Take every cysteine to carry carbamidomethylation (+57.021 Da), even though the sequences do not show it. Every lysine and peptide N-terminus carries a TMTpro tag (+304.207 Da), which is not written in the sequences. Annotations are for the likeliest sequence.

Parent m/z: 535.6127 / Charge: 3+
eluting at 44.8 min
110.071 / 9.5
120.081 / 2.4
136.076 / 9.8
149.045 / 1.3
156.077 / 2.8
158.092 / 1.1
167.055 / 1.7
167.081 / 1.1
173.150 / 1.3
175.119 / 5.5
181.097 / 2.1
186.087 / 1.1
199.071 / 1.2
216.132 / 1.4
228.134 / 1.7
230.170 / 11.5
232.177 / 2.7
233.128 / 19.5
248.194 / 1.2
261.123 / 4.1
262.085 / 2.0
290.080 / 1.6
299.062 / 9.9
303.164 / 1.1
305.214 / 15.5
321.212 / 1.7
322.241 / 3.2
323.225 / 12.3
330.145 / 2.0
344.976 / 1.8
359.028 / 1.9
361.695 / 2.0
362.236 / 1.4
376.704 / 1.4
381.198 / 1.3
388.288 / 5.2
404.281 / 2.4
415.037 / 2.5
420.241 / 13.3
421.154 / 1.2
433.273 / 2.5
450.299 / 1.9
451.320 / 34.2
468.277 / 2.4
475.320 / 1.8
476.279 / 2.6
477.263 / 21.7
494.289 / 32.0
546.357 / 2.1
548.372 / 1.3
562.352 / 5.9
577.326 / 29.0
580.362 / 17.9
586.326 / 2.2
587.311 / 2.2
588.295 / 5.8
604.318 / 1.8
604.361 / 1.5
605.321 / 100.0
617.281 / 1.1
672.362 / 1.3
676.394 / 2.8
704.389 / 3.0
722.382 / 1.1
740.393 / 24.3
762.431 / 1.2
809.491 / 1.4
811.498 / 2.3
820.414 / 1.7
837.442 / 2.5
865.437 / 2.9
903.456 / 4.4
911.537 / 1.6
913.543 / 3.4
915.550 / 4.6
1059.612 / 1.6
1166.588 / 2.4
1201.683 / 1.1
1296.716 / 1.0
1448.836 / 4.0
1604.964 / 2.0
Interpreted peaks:
- imm(Y), 136.08
- int GQ-CO, 158.09
- int GQ, 186.09
- int PY-CO, 233.13
- int PY, 261.12
- int CE-CO, 262.09
- int CE, 290.08
- whole tag, 305.21
- y3-H2O++, 361.70
- b1, 420.24
- int PYC, 421.15
- y1, 451.32
- b2, 477.26
- y2-H2O, 562.35
- a3, 577.33
- y2, 580.36
- b3-H2O, 587.31
- b3-NH3, 588.30
- b3, 605.32
- y3-H2O, 722.38
- y3, 740.39
- a5, 837.44
- b5, 865.44
- y4, 903.46
Potential peptides: {"DGQPYCEK": "99%"}
Formula: C57[13C]14H111N13[15N]4O22S | Calculated monoisotopic mass: 1603.8161 Da | Precursor error: +0.1 ppm | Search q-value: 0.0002 | Protein match: Paxillin (Pxn, Q8VI36) | Taxon: Mus musculus | Measured neutral mass: 1603.816 Da

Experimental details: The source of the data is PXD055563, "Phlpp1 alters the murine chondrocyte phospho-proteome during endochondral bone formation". Sample source (organism): Mus musculus. Recorded for this sample: material: chondrocytes; extract: total protein (unenriched); fraction: 07. The protease here was trypsin. The data come from Orbitrap Fusion Lumos.